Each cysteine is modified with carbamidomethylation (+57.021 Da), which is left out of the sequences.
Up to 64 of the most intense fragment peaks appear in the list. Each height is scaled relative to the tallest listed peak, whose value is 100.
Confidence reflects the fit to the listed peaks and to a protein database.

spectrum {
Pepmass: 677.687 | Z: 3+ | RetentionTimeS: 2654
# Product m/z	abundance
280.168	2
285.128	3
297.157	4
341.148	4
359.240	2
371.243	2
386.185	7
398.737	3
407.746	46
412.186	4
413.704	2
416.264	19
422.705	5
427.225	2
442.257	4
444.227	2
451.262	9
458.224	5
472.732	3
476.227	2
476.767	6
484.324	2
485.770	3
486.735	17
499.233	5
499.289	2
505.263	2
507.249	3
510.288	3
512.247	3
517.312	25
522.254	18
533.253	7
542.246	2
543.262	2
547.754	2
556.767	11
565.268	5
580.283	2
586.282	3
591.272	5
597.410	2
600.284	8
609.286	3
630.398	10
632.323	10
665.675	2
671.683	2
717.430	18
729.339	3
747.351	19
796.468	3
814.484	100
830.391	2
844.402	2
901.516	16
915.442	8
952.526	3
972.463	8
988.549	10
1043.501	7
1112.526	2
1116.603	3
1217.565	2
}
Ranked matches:
  FTHFVDPAGASSPSLTGLAR (firm, 99%)
PTMs: none; Chemical formula: C91H139N25O28; Calculated mass: 2030.0221 Da; Intensity explained: 86%; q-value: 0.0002; Source protein: Predicted protein (LOC123428186, F2CRK6); Position in protein: 111-130; Observed mass: 2030.039 Da; Residues whose order the peaks leave open: F1-H3, L18-R20
What each peak is:
m/z 814.484: y8
m/z 407.746: y8²⁺
m/z 517.312: y5
m/z 416.264: y4
m/z 747.351: b6
m/z 717.430: y7
m/z 522.254: b10²⁺
m/z 486.735: b9²⁺
m/z 901.516: y9
m/z 556.767: b11-H2O²⁺
m/z 632.323: b5
m/z 630.398: y6
m/z 988.549: y10
m/z 451.262: y9²⁺
m/z 915.442: b8
m/z 600.284: b12-H2O²⁺
m/z 972.463: b9
m/z 533.253: b4
m/z 386.185: b3
m/z 1043.501: b10
m/z 422.705: b7²⁺
m/z 499.233: internal-HFVD
m/z 458.224: b8²⁺
m/z 442.257: y9-H2O²⁺
m/z 341.148: internal-DPAG
m/z 297.157: internal-PAGA
m/z 729.339: b6-H2O
m/z 398.737: y8-H2O²⁺
m/z 609.286: b12²⁺
m/z 796.468: y8-H2O
m/z 485.770: y10-H2O²⁺
m/z 1116.603: y12
m/z 359.240: y3
m/z 413.704: b7-H2O²⁺
m/z 1217.565: b12
m/z 1112.526: b11-H2O
m/z 844.402: b7
m/z 671.683: precursor-H2O³⁺

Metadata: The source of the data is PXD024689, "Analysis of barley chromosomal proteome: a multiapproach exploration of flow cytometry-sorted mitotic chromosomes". The sample was obtained from Hordeum vulgare. The study characterises the proteome of barley mitotic metaphase chromosomes purified by flow cytometric sorting, testing several nuclease-assisted protein extraction and peptide fractionation protocols. Enrichment of chromosomal proteins was assessed against the original root-tip homogenate and the chromosome-depleted fraction. Sample conditions: strain: Morex. Digested with trypsin. MS instrument: maXis.